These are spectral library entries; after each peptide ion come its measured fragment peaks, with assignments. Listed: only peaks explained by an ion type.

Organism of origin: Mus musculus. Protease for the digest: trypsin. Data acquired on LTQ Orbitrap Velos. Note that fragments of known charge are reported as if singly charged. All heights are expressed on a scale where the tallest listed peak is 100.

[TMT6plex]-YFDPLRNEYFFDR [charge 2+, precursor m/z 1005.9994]
<pre>
- 120.081[24] Imm-F
- 136.076[7] Imm-Y
- 158.093[12] y1-NH3
- 175.119[94] y1
- 230.170[64] whole tag
- 273.120[6] y2-NH3
- 290.147[8] y2
- 365.240[13] a1
- 393.234[20] b1
- 540.304[10] b2
- 655.329[100] b3
- 747.347[10] y5
- 997.497[16] prec-NH3++
- 1339.647[68] y10-NH3
- 1356.673[65] y10
</pre>
Probability correct: 0.98

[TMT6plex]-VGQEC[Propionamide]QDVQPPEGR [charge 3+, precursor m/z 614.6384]
<pre>
- 101.071[10] Imm-Q
- 229.621[5] y4++
- 232.140[8] y2
- 278.148[22] y5++
- 458.235[14] y4
- 514.318[18] b3
- 555.289[100] y5
- 643.361[55] b4
- 666.327[7] y6-NH3
- 683.349[21] y6
- 782.414[6] y7
- 817.411[16] b5
- 897.445[13] y8
- 1025.502[7] y9
- 1060.497[45] b7
</pre>
Probability correct: 0.99

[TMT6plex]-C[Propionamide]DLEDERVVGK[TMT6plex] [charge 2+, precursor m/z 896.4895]
<pre>
- 230.171[40] whole tag
- 376.274[10] y1
- 394.268[6] y5++
- 433.293[9] y2
- 519.245[12] b2
- 532.367[6] y3
- 631.438[6] y4
- 761.383[6] b4
- 876.394[17] b5
- 887.496[7] prec-H2O++
- 916.574[11] y6
- 1273.732[11] y9
- 1388.741[6] y10
- 1791.970[100] prec
</pre>
Probability correct: 0.99

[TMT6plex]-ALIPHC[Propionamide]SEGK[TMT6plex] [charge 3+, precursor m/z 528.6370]
<pre>
- 110.072[65] Imm-H
- 230.172[34] whole tag
- 376.277[17] y1
- 414.294[56] b2
- 433.299[43] y2
- 480.745[12] y6++
- 562.345[28] y3
- 624.429[8] b4
- 649.375[100] y4
- 733.496[17] a5
- 761.491[55] b5
- 823.422[91] y5
- 907.545[19] a6
- 935.542[9] b6
- 960.490[14] y6
- 1057.536[21] y7
- 1583.905[91] prec
</pre>
Probability correct: 0.99